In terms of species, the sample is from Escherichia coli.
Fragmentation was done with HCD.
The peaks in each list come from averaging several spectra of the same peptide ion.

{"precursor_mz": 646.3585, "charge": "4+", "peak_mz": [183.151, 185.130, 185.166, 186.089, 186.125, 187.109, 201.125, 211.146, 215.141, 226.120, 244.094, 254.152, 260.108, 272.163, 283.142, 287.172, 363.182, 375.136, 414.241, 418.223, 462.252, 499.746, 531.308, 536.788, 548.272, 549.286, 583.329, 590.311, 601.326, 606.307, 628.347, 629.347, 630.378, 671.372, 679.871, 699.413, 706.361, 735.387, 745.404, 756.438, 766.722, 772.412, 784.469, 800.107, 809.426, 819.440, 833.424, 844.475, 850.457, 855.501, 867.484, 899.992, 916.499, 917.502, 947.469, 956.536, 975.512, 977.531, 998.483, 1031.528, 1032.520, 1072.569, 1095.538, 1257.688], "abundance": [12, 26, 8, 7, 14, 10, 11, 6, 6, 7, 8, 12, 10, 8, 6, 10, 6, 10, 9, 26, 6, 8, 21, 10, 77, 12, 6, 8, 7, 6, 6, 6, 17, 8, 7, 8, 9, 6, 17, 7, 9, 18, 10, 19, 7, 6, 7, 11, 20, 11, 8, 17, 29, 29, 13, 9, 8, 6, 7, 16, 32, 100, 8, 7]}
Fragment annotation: 418.223: y3 +GWR, 531.308: y4 +I, 630.378: y5 +V, 745.404: y6 +D, 844.475: y7 +V, 975.512: y8 +M, 1072.569: y9 +P, 536.788: y9++, 1257.688: y11 +GK, 629.347: y11++, 679.871: y12++ +T, 772.412: y14++ +GQ, 850.457: y16++ +GV, 899.992: y17++ +V, 956.536: y18++ +I, 800.107: y23+++, 185.130: b2 +AI, 272.163: b3 +S, 671.372: b7, 784.469: b8 +I, 735.387: y13-NH3++, 254.152: b3-H2O, 186.089: int. GQ, 186.125: int. GK, 187.109: int. SV, 201.125: int. IS, 287.172: int. TGK, 414.241: int. GDKI
Candidates:
* AISVGDKIVGVGQTGKPMVDVIGWR (0.99)
Monoisotopic mass: 2581.4050 Da
Intensity explained: 51%
Bond coverage: 15 of 24
Protein: Tail-specific protease (prc, P23865)
Organism: Escherichia coli